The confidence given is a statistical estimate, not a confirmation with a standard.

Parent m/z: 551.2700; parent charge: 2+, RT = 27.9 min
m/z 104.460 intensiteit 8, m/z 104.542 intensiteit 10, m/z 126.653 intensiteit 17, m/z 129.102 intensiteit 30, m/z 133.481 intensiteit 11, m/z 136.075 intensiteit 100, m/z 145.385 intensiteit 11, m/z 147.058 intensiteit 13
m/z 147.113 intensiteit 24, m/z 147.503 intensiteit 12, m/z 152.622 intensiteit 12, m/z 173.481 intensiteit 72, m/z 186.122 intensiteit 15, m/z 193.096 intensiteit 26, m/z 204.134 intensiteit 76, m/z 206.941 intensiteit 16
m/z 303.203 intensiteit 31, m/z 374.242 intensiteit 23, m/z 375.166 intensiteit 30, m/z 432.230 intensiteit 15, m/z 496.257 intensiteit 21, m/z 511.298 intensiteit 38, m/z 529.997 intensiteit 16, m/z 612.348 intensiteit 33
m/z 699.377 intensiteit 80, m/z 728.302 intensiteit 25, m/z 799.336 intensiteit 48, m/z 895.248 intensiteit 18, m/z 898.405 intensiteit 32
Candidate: [Gln->pyro-Glu]-QAGYSTHAVGK
Chance of being right: 0.99
Lower-ranked matches: none
Mods: cyclisation to pyroglutamate on the N-terminus
Elemental formula: C48H72N14O16
Explained intensity: 64%
Backbone bonds with an ion: 7 of 10
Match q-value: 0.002
Protein's organism: Mytilus edulis
Neutral mass: 1100.525 Da
Residues whose order the peaks leave open: Q1-Y4
Fragment matches: y1-H2O (129.102), immonium Y (136.075), y1 (147.113), y2-H2O (186.122), y2 (204.134), y3 (303.203), y4 (374.242), y5 (511.298), y6 (612.348), y7 (699.377), b7 (728.302), b8 (799.336), b9 (898.405)

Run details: This sample is of Mytilus edulis origin. Enzymatic digestion was performed using trypsin. Mass spectrometer: Orbitrap Fusion.